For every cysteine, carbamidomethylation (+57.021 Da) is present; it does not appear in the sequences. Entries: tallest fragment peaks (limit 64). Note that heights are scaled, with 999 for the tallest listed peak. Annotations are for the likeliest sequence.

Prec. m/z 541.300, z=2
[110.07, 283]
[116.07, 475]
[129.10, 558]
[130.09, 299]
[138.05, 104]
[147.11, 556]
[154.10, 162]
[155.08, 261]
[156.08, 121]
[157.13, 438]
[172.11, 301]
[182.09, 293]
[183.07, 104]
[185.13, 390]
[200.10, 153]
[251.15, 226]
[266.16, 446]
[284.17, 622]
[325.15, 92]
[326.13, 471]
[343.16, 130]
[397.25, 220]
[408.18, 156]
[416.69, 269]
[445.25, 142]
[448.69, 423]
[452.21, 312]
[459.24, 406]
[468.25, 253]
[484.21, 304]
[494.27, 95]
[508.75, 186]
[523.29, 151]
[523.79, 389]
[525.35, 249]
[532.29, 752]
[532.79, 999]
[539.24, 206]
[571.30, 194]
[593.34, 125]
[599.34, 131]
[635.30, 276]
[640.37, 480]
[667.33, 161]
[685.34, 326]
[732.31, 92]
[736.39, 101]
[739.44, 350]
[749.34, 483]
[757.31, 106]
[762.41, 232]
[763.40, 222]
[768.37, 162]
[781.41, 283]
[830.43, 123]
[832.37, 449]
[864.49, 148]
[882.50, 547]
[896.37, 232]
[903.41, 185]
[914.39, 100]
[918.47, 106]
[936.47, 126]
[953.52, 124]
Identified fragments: imm. H 110.07; y1-H2O 129.10; y1-NH3 130.09; y1 147.11; a2 172.11; b2-H2O 182.09; b2-NH3 183.07; b2 200.10; LH internal 251.15; y2-H2O 266.16; y2 284.17; b3-H2O 325.15; b3-NH3 326.13; b3 343.16; y3 397.25; b8-H2O++ 459.24; b8++ 468.25; DKLH internal 494.27; y4 525.35; parent-H2O++ 532.29; parent-NH3++ 532.79; b5-H2O 539.24; y5 640.37; b6-H2O 667.33; y6 739.44; b7-NH3 781.41; y7-H2O 864.49; y7 882.50; b8-NH3 918.47
Peptide: QAE[Methyl]VDKLHK, fairly high, 90%
Molecular formula: C47H80N14O15
Theoretical neutral mass: 1080.5928 Da
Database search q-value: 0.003
Stretches of unproven order: Q1-A2

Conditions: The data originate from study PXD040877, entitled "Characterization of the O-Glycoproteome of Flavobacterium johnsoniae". Material from Flavobacterium johnsoniae UW101 was analysed. Conditions of this sample: strain: UW101; material: soluble fraction; extract: SDS-PAGE gel bands, trypsin digest. Protease: trypsin. Run on Orbitrap Fusion Lumos.